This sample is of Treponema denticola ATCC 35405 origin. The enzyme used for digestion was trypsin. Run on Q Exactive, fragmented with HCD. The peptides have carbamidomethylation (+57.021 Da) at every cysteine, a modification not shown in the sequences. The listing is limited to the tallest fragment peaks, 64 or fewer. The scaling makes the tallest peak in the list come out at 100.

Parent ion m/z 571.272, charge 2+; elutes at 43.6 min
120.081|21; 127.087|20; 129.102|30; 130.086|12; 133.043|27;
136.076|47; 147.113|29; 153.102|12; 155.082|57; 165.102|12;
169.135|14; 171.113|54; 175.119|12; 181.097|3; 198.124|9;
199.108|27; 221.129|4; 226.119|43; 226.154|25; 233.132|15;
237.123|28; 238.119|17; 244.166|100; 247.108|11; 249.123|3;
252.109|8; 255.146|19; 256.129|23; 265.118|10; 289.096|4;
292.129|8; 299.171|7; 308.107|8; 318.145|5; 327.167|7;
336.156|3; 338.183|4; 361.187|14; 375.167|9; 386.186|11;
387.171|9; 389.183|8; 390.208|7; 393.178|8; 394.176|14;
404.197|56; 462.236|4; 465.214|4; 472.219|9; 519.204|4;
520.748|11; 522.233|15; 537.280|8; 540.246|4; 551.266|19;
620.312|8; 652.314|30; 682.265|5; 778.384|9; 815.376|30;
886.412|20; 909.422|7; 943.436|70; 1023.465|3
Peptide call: TPGAYTFCPK 0.99
PTMs: only the fixed ones | Chemical formula: C52H76N12O15S | Monoisotopic mass: 1140.5274 Da | Bonds covered: 9 of 9 | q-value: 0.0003 | Protein match: Late competence development protein ComFB (TDE_1406, Q73MV1) | Observed mass: 1140.529 Da | Order not fixed by the main ion series: none
Peaks accounted for:
120.081|21 [Imm-F]; 127.087|20 [internal PG-CO]; 129.102|30 [y1-H2O]; 130.086|12 [y1-NH3]; 133.043|27 [Imm-C(cam)];
136.076|47 [Imm-Y]; 147.113|29 [y1]; 153.102|12 [?]; 155.082|57 [internal PG]; 165.102|12 [?];
169.135|14 [?]; 171.113|54 [a2]; 175.119|12 [?]; 181.097|3 [b2-H2O]; 198.124|9 [?];
199.108|27 [b2]; 221.129|4 [internal TF-CO]; 226.119|43 [internal PGA]; 226.154|25 [y2-H2O]; 233.132|15 [?];
237.123|28 [internal YT-CO]; 238.119|17 [b3-H2O]; 244.166|100 [y2]; 247.108|11 [internal YT-H2O]; 249.123|3 [internal TF];
252.109|8 [?]; 255.146|19 [?]; 256.129|23 [b3]; 265.118|10 [internal YT]; 289.096|4 [?];
292.129|8 [internal GAY]; 299.171|7 [a4]; 308.107|8 [internal FC]; 318.145|5 [y5-NH3 2+]; 327.167|7 [b4];
336.156|3 [internal AYT]; 338.183|4 [?]; 361.187|14 [?]; 375.167|9 [?]; 386.186|11 [y3-H2O];
387.171|9 [y3-NH3]; 389.183|8 [internal PGAY]; 390.208|7 [?]; 393.178|8 [internal GAYT]; 394.176|14 [?];
404.197|56 [y3]; 462.236|4 [?]; 465.214|4 [?]; 472.219|9 [y8 2+]; 519.204|4 [?];
520.748|11 [y9 2+]; 522.233|15 [?]; 537.280|8 [?]; 540.246|4 [?]; 551.266|19 [y4];
620.312|8 [?]; 652.314|30 [y5]; 682.265|5 [?]; 778.384|9 [?]; 815.376|30 [y6];
886.412|20 [y7]; 909.422|7 [?]; 943.436|70 [y8]; 1023.465|3 [y9-NH3]